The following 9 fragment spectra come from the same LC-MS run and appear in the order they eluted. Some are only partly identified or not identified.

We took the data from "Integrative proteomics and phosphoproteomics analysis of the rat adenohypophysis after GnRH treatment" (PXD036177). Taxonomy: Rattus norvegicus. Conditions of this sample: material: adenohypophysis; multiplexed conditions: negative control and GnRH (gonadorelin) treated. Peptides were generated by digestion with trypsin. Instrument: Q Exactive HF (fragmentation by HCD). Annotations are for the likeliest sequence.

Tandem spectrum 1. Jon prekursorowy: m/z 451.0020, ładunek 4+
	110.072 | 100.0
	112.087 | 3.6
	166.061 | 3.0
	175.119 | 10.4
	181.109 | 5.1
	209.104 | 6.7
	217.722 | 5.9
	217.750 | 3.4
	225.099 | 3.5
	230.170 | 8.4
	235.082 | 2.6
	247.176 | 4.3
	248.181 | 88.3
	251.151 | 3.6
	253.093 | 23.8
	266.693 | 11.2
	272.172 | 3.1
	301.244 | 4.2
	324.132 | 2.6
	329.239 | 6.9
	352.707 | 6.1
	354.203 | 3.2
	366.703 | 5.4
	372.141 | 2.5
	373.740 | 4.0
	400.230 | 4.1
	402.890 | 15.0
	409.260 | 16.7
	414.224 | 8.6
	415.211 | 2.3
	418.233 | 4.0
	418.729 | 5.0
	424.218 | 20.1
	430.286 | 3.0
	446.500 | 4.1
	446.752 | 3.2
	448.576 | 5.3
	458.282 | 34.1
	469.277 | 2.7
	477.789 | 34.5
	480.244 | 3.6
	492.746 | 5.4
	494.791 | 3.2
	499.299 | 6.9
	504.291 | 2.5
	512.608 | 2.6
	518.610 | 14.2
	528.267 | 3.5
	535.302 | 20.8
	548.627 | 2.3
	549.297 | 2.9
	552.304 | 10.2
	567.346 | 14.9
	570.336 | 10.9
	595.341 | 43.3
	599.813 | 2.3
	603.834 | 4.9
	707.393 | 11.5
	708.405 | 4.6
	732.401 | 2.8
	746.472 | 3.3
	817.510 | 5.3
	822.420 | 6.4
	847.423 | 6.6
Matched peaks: -
Candidates, best first: unknown
Precursor neutral mass: 1799.979 Da

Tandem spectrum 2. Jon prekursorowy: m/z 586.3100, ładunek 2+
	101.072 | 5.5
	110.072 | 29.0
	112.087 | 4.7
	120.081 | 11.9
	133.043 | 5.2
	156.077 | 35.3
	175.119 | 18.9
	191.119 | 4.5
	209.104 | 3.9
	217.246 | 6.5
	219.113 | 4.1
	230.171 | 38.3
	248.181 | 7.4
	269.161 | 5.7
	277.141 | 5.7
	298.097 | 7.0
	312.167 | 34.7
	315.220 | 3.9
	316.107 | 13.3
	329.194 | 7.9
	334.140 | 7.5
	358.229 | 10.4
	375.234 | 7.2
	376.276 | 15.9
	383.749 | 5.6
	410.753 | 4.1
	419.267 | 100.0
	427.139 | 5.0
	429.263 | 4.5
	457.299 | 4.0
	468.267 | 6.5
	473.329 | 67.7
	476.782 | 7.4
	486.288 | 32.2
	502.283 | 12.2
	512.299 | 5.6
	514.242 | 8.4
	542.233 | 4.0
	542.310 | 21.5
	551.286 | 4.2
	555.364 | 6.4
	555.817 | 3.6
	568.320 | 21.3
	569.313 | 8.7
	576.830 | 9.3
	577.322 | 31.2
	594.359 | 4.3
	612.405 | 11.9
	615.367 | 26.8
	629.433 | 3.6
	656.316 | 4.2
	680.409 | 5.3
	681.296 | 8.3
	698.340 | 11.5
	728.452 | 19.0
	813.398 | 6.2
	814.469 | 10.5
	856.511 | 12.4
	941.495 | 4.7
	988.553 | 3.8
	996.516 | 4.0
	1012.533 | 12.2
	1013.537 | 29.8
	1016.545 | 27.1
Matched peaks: 156.077 (y1 +H); 316.107 (y2 +C(cam)); 502.283 (b4); 615.367 (b5 +I); 728.452 (b6 +I); 856.511 (b7 +Q); 1016.545 (b8 +C(cam)); 298.097 (y2-18); 427.139 (y3-17); 988.553 (a8); 101.072 (imm(Q)); 110.072 (imm(H)); 133.043 (imm(C(cam))); 230.171 (whole tag)
Candidates, best first:
#1 (tmt)-GGASIIQC(cam)H (very strong, 98%)
PTMs: a TMT 6/10/11-plex tag on the N-terminus and carbamidomethylation on C8
Molecular formula: C46[13C]4H83N14[15N]O15S
Error: +3.1 ppm
Precursor neutral mass: 1170.605 Da
Residues the ladder does not order: G1-S4

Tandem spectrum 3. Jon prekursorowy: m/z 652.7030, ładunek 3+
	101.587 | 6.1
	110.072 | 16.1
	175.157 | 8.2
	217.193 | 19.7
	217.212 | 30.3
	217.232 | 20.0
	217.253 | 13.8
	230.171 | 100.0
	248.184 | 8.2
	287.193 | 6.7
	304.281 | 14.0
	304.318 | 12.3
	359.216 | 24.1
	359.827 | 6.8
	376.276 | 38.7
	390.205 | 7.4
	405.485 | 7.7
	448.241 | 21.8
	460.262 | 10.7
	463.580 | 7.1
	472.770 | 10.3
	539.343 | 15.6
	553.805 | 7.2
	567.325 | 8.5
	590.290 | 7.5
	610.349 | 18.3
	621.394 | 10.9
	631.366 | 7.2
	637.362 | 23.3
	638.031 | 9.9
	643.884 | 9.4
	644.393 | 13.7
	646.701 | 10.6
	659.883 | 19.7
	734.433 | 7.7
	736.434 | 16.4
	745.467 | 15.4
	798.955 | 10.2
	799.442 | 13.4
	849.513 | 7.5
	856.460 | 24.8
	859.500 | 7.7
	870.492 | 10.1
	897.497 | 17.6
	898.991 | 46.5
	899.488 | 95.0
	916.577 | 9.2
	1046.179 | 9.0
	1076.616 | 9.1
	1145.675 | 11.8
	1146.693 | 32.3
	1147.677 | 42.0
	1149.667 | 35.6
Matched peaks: 376.276 (y1 +K(tmt)); 637.362 (y3 +C(cam)T); 736.434 (y4 +V); 849.513 (y5 +L); 734.433 (y8^2 +TC(cam)K(tmt)); 798.955 (y9^2 +E); 359.216 (b1 +(tmt)-E); 553.805 (b5^2); 610.349 (b6^2 +L); 659.883 (b7^2 +V); 460.262 (a2); 646.701 (precursor-17^3); 230.171 (whole tag)
Candidates, best first:
#1 (tmt)-EETC(cam)K(tmt)LVC(cam)TK(tmt) selected as M+1 (very strong, 99%)
PTMs: a TMT 6/10/11-plex tag on the N-terminus, carbamidomethylation on C4, a TMT 6/10/11-plex tag on K5, carbamidomethylation on C8 and a TMT 6/10/11-plex tag on K10
Molecular formula: C75[13C]12H150N17[15N]3O25S2
Precursor neutral mass: 1955.087 Da (M+1 peak)
Residues the ladder does not order: T3-K5, C8-T9

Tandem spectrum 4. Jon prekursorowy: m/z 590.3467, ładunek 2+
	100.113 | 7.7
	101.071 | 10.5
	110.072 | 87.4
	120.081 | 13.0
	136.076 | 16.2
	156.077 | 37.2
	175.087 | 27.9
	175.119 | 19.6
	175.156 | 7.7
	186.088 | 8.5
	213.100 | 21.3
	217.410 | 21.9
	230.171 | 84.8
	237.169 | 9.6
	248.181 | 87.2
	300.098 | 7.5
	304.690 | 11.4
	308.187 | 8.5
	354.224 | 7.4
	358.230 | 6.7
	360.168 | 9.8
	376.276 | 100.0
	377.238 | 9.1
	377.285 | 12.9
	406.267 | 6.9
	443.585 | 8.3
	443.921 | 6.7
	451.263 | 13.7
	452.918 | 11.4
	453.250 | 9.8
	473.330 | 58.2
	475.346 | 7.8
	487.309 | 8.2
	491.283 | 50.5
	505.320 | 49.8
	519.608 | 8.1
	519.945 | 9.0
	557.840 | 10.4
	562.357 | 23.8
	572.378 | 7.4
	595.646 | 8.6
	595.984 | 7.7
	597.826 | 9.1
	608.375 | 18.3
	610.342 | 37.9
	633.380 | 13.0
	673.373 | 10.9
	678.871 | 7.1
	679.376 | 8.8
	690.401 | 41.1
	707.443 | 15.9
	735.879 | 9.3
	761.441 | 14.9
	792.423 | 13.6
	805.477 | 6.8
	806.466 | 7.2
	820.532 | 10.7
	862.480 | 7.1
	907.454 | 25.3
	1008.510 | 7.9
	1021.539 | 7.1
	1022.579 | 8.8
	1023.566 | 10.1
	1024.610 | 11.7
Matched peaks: 156.077 (y1 +H); 213.100 (y2 +G); 360.168 (y3 +F); 608.375 (b3 +(tmt)-HLQ); 707.443 (b4 +V); 354.224 (b4^2); 820.532 (b5 +I); 1024.610 (b7 +FG); 101.071 (imm(Q)); 110.072 (imm(H)); 120.081 (imm(F)); 230.171 (whole tag)
Candidates, best first:
#1 (tmt)-HLQVIFGH (weak, 60%)
Precursor neutral mass: 1178.679 Da

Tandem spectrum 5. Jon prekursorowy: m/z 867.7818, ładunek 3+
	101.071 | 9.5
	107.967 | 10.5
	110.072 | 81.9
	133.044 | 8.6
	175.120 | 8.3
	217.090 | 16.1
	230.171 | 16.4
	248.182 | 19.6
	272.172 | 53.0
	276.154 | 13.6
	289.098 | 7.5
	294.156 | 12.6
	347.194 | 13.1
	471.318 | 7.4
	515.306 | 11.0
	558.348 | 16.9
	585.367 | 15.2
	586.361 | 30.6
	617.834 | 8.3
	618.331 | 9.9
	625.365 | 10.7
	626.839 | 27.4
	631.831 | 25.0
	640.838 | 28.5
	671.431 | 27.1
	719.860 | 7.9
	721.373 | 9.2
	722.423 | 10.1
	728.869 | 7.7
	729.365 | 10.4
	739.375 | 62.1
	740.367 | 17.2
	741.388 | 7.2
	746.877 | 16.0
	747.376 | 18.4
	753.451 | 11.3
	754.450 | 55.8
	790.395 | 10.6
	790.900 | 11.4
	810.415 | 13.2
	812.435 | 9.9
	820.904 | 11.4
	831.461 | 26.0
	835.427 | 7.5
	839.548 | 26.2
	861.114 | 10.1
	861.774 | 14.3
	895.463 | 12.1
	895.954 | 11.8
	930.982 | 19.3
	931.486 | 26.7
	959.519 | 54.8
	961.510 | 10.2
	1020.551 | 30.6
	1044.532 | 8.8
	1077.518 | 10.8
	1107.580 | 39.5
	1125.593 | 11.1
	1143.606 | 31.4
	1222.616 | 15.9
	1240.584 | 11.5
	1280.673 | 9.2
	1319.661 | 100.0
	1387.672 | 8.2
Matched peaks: 175.120 (y1 +R); 272.172 (y2 +P); 739.375 (y7); 810.415 (y8 +A); 1020.551 (y10 +PL); 1107.580 (y11 +S); 1222.616 (y12 +D); 1319.661 (y13 +P); 728.869 (y14^2 +H); 820.904 (y16^2 +PS); 471.318 (b3 +(tmt)-GAL); 558.348 (b4 +S); 671.431 (b5 +L); 831.461 (b6 +C(cam)); 959.519 (b7 +Q); 1143.606 (b9 +PS); 1280.673 (b10 +H); 640.838 (b10^2); 746.877 (b12^2 +PD); 790.395 (b13^2 +S); 895.463 (b15^2 +PL); 930.982 (b16^2 +A); 721.373 (y7-18); 719.860 (y14-18^2); 1125.593 (b9-18); 631.831 (b10-18^2); 861.114 (precursor-18^3); 289.098 (internal C(cam)Q); 101.071 (imm(Q)); 110.072 (imm(H)); 133.044 (imm(C(cam))); 230.171 (whole tag); 729.365 (y14^2 isotope); 747.376 (b12^2 isotope); 790.900 (b13^2 isotope); 931.486 (b16^2 isotope)
Candidates, best first:
#1 (tmt)-GALSLC(cam)QPSHPDSPLAPGPSEPR selected as M+2 (very strong, 99%)
PTMs: a TMT 6/10/11-plex tag on the N-terminus and carbamidomethylation on C6
Molecular formula: C109[13C]4H180N31[15N]O36S
Precursor neutral mass: 2600.324 Da (M+2 peak)
Residues the ladder does not order: G1-L3, P8-S9, P14-L15, P17-E21

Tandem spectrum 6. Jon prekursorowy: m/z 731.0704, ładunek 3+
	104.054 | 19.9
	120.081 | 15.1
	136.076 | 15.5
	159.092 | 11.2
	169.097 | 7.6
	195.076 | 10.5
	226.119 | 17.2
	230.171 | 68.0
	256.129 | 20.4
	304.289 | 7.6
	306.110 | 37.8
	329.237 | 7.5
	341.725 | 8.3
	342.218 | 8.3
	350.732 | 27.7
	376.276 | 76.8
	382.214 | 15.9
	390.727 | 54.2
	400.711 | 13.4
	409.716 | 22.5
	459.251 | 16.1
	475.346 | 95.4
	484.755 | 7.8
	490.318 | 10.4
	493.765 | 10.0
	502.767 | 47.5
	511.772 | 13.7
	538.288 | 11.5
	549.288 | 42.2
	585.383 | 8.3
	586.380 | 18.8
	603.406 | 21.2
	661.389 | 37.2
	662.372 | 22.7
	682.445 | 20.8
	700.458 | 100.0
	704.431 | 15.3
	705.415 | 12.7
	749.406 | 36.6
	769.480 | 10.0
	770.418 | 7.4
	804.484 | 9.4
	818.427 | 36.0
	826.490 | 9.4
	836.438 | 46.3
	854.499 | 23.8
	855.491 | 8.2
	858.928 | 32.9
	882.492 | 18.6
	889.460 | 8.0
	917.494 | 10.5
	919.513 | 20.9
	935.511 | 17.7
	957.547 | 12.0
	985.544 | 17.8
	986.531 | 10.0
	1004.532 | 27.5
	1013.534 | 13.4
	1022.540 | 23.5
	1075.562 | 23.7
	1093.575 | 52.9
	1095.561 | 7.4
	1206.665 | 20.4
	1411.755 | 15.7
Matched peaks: 376.276 (y1 +K(tmt)); 475.346 (y2 +V); 603.406 (y3 +Q); 700.458 (y4 +P); 350.732 (y4^2); 854.499 (y6 +GN(-nh3)); 985.544 (y7 +M); 549.288 (b3 +(tmt)-FGD); 662.372 (b4 +L); 749.406 (b5 +S); 836.438 (b6 +S); 935.511 (b7 +V); 1022.540 (b8 +S); 1093.575 (b9 +A); 1206.665 (b10 +I); 586.380 (y3-17); 682.445 (y4-18); 342.218 (y4-17^2); 390.727 (y5-17^2); 484.755 (y7-17^2); 818.427 (b6-18); 917.494 (b7-18); 1004.532 (b8-18); 1075.562 (b9-18); 195.076 (internal N(-nh3)P); 226.119 (internal PQ); 104.054 (imm(M)); 120.081 (imm(F)); 230.171 (whole tag)
Candidates, best first:
#1 (tmt)-FGDLSSVSAIMGN(-nh3)PQVK(tmt) (moderate, 75%)
Precursor neutral mass: 2190.189 Da

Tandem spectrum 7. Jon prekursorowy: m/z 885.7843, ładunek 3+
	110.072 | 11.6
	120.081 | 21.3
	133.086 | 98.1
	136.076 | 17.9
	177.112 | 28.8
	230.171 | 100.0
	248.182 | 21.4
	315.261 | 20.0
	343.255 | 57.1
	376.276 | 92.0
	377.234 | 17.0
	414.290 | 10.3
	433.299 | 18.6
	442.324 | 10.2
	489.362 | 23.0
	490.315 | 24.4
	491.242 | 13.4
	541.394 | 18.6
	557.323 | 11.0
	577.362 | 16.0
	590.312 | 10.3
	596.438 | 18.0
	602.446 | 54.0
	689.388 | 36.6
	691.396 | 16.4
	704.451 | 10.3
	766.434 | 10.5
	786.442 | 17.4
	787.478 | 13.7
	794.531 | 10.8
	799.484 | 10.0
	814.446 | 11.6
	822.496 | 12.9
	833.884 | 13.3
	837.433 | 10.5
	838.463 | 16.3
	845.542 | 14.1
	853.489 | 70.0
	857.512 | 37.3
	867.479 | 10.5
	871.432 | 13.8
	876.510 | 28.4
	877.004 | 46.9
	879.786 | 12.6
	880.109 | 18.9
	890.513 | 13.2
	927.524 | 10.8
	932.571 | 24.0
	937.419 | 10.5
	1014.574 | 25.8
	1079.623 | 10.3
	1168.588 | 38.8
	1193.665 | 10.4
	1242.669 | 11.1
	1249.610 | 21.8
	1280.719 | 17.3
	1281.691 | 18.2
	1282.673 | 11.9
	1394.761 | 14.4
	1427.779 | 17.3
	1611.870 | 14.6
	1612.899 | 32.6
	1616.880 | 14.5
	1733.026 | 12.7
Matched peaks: 491.242 (y4); 590.312 (y5 +V); 937.419 (y8 +EAM(ox)); 343.255 (b1 +(tmt)-L); 442.324 (b2 +V); 541.394 (b3 +V); 1014.574 (b7); 1242.669 (b9 +VE); 315.261 (a1); 879.786 (precursor-17^3); 136.076 (imm(Y)); 230.171 (whole tag)
Candidates, best first:
#1 (tmt)-LVVTQEDVELAYQEAM(ox)VNMAR selected as M+1 (moderate, 70%)
#2 (tmt)-LVVTQEDVELAYQ(deam)EAM(ox)VNMAR (very weak, 10%)
Either deamidation, or the instrument picked a heavier isotope.
Precursor neutral mass: 2654.331 Da (M+1 peak)

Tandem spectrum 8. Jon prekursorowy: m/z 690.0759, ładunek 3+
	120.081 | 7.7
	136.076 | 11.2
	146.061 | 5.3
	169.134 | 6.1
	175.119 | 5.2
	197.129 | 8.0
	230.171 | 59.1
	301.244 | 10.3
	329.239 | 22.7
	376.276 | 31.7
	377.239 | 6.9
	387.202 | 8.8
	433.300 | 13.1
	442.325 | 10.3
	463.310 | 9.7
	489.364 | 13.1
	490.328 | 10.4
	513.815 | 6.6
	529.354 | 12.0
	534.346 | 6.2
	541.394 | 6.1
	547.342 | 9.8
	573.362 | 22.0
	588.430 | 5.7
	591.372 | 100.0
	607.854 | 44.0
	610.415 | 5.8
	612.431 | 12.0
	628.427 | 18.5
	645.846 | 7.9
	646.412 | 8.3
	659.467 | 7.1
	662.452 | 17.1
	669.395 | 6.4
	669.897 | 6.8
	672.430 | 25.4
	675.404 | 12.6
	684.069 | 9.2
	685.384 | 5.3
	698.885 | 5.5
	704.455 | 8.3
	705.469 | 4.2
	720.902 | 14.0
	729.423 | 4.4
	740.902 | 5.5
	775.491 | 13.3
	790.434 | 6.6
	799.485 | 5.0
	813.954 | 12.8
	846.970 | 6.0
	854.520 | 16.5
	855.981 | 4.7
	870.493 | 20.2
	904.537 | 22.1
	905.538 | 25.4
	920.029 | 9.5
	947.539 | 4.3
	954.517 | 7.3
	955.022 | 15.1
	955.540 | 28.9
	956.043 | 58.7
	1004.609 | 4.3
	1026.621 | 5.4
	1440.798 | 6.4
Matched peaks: -
Candidates, best first: unidentified
Precursor neutral mass: 2067.206 Da

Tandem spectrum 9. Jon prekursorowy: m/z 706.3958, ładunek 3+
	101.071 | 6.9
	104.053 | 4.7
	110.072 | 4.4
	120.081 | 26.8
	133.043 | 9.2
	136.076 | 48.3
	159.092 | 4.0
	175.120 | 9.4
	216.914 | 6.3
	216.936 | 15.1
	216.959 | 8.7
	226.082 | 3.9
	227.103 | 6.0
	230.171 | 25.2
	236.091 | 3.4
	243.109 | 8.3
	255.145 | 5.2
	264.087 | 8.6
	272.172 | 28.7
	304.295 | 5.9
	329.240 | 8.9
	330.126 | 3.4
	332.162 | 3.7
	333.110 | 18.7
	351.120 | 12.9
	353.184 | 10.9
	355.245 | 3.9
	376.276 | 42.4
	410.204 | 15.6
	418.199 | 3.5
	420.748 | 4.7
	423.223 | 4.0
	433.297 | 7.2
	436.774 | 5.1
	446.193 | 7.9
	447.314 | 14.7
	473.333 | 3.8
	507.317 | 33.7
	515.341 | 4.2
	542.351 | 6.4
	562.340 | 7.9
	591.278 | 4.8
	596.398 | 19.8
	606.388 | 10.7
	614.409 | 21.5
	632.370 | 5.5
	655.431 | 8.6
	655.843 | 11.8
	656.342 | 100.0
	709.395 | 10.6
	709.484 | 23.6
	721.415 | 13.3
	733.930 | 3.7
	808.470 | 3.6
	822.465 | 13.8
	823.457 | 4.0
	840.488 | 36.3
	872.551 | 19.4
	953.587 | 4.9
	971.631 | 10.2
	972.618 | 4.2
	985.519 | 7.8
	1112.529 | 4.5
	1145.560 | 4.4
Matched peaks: 376.276 (y1 +K(tmt)); 507.317 (y2 +M); 606.388 (y3 +V); 721.415 (y4 +D); 822.465 (y5 +T); 985.519 (y6 +Y); 1145.560 (y7 +C(cam)); 329.240 (b1 +(tmt)-V); 596.398 (b4 +PAV); 709.484 (b5 +L); 872.551 (b6 +Y); 104.053 (imm(M)); 133.043 (imm(C(cam))); 136.076 (imm(Y)); 230.171 (whole tag)
Candidates, best first:
#1 (tmt)-VPAVLYVC(cam)YTDVMK(tmt) selected as M+1 (very strong, 99%)
PTMs: a TMT 6/10/11-plex tag on the N-terminus, carbamidomethylation on C8 and a TMT 6/10/11-plex tag on K14
Molecular formula: C92[13C]8H160N18[15N]2O25S2
Precursor neutral mass: 2116.166 Da (M+1 peak)
Residues the ladder does not order: P2-V4